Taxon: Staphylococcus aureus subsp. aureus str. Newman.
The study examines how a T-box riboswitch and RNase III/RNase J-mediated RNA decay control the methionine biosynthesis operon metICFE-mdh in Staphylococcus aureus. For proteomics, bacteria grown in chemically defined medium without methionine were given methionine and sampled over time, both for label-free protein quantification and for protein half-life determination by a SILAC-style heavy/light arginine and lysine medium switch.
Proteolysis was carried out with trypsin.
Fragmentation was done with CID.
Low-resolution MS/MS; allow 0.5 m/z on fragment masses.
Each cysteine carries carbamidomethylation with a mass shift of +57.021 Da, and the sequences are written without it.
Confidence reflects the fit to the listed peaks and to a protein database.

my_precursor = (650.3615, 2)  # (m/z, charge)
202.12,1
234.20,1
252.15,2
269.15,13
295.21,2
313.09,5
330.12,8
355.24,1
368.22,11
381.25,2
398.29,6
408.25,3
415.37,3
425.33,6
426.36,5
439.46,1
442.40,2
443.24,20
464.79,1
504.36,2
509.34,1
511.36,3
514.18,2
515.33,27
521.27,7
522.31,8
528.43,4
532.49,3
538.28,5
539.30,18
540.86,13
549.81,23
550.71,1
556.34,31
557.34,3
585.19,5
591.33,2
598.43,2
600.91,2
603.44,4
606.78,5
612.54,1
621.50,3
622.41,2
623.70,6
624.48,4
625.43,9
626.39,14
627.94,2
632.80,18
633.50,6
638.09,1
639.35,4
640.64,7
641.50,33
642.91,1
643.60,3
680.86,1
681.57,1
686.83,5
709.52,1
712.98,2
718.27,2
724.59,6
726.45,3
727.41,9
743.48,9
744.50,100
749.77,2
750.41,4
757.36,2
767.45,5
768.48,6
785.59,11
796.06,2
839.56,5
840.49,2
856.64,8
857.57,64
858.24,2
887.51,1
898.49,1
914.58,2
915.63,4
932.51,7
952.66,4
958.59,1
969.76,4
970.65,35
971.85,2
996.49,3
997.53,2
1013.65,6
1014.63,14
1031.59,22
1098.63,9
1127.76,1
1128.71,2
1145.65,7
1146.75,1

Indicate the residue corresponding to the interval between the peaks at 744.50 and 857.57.
With a residue mass of 113.08, leucine or isoleucine (L/I) matches the gap of 113.07.

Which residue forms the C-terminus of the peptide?
Lysine (K)

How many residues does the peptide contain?
Its length is 11 residues.

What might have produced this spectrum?
SNQLLTQFVNK(+8.01)
P(correct): 99%

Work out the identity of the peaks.
744.50 (y6) | 857.57 (y7) | 970.65 (y8) | 641.50 (parent-H2O²⁺) | 556.34 (b5) | 515.33 (y4) | 549.81 (y9²⁺) | 1031.59 (b9) | 443.24 (b4) | 539.30 (b5-NH3) | 626.39 (y5-NH3) | 1014.63 (b9-NH3) | 540.86 (y9-H2O²⁺) | 269.15 (y2) | 368.22 (y3) | 785.59 (b7) | 1098.63 (y9) | 625.43 (y5-H2O) | 727.41 (y6-NH3) | 330.12 (b3) | 1145.65 (b10) | 932.51 (b8) | 768.48 (b7-NH3) | 425.33 (b4-H2O) | 1013.65 (b9-H2O) | 767.45 (b7-H2O) | 313.09 (b3-NH3) | 839.56 (y7-H2O) | 538.28 (b5-H2O) | 639.35 (b6-H2O) | 952.66 (y8-H2O) | 726.45 (y6-H2O) | 557.34 (b5 isotope) | 252.15 (y2-NH3) | 1146.75 (b10 isotope)

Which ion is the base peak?
m/z 744.50 is due to y6, that is, the last 6 residues (TQFVNK), charge 1+.

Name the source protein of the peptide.
Acetolactate synthase (ilvB, A0A0H3K9N7), residues 250 to 260.